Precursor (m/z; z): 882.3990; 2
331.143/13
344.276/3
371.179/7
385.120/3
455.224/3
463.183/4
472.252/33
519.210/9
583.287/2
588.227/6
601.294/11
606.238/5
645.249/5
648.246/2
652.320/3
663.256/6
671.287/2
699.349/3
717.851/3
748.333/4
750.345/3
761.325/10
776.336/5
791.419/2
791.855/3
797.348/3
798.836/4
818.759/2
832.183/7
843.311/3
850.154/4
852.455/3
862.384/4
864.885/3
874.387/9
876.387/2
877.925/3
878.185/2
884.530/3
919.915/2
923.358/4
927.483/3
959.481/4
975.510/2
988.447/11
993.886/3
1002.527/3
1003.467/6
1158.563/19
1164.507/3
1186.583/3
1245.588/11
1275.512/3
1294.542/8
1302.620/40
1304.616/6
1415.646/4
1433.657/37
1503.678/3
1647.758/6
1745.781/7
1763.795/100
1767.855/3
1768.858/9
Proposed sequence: (+57.02)-LC(+57.02)MGSGLNLC(+57.02)EPNNK (0.85) / another sequence or form (0.15)
Precursor error: +1.9 ppm
Share of listed intensity explained: 68%
Cleavages seen: 10 of 14
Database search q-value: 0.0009
Protein: Serotransferrin (TF, P02787)
Residues: 516-530
Organism: Homo sapiens
Precursor neutral mass: 1762.783 Da
Residues the ladder does not order: N8-L9, P12-K15
Explained peaks: 331.143 = b2, 455.224 = y4-NH3, 472.252 = y4, 519.210 = b4, 583.287 = y5-H2O, 588.227 = b5-H2O, 601.294 = y5, 606.238 = b5, 645.249 = b6-H2O, 663.256 = b6, 761.325 = y6, 776.336 = b7, 797.348 = y14^2, 988.447 = y8, 1003.467 = b9, 1158.563 = y10, 1245.588 = y11, 1275.512 = b11-NH3, 1302.620 = y12, 1415.646 = y13-H2O, 1433.657 = y13, 1763.795 = prec

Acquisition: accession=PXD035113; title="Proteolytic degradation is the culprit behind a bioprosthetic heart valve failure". Material from Homo sapiens was analysed. Leaflet tissue homogenised in T-PER with protease inhibitors, acetone precipitation, urea, DTT/iodoacetamide, trypsin digestion, C18 ZipTip desalting; nanoUHPLC C18 (Bruker Fifteen column), timsTOF Pro DDA-PASEF, positive mode. The protease here was trypsin.